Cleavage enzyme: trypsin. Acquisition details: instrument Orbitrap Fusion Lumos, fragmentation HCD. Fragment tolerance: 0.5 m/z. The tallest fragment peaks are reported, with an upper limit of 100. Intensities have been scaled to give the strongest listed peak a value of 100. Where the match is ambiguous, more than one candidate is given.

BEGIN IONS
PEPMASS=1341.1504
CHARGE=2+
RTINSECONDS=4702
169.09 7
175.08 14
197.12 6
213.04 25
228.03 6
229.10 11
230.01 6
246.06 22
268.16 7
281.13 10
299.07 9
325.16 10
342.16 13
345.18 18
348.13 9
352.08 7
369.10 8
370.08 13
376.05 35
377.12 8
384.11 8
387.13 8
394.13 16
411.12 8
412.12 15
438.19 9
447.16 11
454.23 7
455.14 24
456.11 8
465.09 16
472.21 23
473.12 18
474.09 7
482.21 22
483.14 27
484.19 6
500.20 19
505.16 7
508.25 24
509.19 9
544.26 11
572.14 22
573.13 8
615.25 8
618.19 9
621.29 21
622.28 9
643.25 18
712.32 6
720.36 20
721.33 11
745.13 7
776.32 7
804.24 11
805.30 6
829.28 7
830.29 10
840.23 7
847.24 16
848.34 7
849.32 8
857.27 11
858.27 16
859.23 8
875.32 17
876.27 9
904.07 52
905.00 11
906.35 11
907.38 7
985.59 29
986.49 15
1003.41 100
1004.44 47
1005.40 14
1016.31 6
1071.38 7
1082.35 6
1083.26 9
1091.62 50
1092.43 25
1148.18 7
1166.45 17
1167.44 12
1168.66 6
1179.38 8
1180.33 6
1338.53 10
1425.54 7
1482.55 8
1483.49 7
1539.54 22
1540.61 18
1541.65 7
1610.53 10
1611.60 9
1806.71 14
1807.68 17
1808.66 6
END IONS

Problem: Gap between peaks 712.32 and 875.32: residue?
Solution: The spacing of 163.00 matches tyrosine (Y), whose residue mass is 163.06.

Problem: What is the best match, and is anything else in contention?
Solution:
#1 ASNGGLPDYPVAGGSD(cam)YPGEVLYVAR: 90%

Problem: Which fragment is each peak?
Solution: y1 at 175.08, y2 at 246.06, y3 at 345.18, y4 at 508.25, y5 at 621.29, y6 at 720.36, y7 at 849.32, y8 at 906.35, y9 at 1003.41, y10 at 1166.45, y11 at 1338.53, y12 at 1425.54, y13 at 1482.55, y14 at 1539.54, y17 at 1806.71, y17^2 at 904.07, y18^2 at 985.59, y20^2 at 1091.62, y21^2 at 1148.18, b5 at 387.13, b6 at 500.20, b8 at 712.32, b9 at 875.32, b11 at 1071.38, y2-H2O at 228.03, y2-NH3 at 229.10, b5-H2O at 369.10, b5-NH3 at 370.08, b6-H2O at 482.21, b6-NH3 at 483.14, b9-H2O at 857.27, b9-NH3 at 858.27, a6 at 472.21, a9 at 847.24, b6-NH3 isotope at 484.19, y4 isotope at 509.19, y5 isotope at 622.28, y6 isotope at 721.33, b9-NH3 isotope at 859.23, b9 isotope at 876.27, y8 isotope at 907.38, y9 isotope at 1004.44, y10 isotope at 1167.44, y13 isotope at 1483.49, y14 isotope at 1540.61, y17 isotope at 1807.68

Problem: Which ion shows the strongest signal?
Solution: mz=1003.41; ion=y9; description=the last 9 residues (PGEVLYVAR), charge 1+

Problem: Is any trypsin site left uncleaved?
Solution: Missed cleavages: none.

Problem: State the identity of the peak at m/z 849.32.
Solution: The ion at m/z 849.32 is y7, corresponding to the last 7 residues (EVLYVAR), charge 1+.

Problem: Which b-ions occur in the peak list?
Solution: b5, b6, b8, b9 and b11.